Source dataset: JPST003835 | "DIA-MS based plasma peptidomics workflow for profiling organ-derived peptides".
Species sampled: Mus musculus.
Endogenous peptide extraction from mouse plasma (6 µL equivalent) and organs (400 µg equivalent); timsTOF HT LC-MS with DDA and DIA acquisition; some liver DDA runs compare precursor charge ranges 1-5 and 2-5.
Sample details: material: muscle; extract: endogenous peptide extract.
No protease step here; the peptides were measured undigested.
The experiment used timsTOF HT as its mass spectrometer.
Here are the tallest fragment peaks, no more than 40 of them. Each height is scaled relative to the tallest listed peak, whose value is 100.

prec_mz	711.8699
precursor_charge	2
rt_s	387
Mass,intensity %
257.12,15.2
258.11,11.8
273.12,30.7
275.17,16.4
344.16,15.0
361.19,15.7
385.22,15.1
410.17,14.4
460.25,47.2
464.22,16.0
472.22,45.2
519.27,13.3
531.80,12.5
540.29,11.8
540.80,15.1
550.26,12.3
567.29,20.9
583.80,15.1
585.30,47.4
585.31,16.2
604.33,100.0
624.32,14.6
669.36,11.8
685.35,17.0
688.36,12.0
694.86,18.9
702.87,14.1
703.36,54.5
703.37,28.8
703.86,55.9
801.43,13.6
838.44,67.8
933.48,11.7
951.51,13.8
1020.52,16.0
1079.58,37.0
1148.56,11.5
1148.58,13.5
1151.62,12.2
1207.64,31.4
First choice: SQGAQLKSYGQQK
Conf.: confident, 99%
Mods: none
Chemical formula: C60H99N19O21
Calculated mass: 1421.7263 Da
Precursor error: -0.7 ppm
Share of listed intensity explained: 69%
Backbone bonds with an ion: 8 of 12
Precursor neutral mass: 1421.725 Da
Marked peaks:
- y2, 275.17
- y4, 460.25
- y7, 838.44
- y8, 951.51
- y9, 1079.58
- y9++, 540.29
- y11, 1207.64
- y11++, 604.33
- b3, 273.12
- b4, 344.16
- b5, 472.22
- b6, 585.30
- b10, 1020.52
- b11, 1148.56
- y3-H2O, 385.22
- b6-H2O, 567.29
- precursor-H2O++, 702.87
- precursor-NH3++, 703.36
- internal-QQ, 257.12
- precursor-NH3++ M+1, 703.86